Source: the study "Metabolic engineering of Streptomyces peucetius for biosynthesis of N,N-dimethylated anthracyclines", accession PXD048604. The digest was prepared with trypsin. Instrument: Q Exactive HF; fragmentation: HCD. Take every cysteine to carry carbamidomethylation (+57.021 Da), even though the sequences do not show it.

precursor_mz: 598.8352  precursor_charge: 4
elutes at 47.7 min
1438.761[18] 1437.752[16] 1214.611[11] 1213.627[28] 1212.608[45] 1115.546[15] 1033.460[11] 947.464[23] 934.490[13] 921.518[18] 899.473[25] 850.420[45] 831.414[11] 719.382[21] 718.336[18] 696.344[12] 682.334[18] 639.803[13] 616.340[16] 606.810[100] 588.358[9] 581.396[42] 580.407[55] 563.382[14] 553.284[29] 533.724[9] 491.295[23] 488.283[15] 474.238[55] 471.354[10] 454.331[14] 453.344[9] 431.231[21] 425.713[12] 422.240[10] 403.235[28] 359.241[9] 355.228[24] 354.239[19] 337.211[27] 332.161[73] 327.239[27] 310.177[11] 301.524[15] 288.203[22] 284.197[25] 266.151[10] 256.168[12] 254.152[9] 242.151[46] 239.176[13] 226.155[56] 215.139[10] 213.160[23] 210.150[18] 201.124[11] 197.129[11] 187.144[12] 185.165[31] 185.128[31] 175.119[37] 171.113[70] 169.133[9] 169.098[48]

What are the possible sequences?
1) AVLAGIPAYVPKPPAPPAEGPSHR - very strong, 99%

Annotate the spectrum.
b2 = 171.11 | y1 = 175.12 | int(LAG) = 242.15 | int(PPA) = 266.15 | b3 = 284.20 | a4 = 327.24 | int(PAY) = 332.16 | b4 = 355.23 | y8^2 = 425.71 | int(PAYV) = 431.23 | y9^2 = 474.24 | int(YVPK) = 488.28 | int(PKPPA) = 491.30 | y5 = 553.28 | y12^2 = 606.81 | y6 = 682.33 | y14^2 = 719.38 | y8 = 850.42 | y18^2 = 934.49 | y9 = 947.46 | y11 = 1115.55 | y12 = 1212.61 | y14 = 1437.75 | y14+i = 1438.76

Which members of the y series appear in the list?
y1, y5, y6, y8, y9, y11, y12, y14 and y18.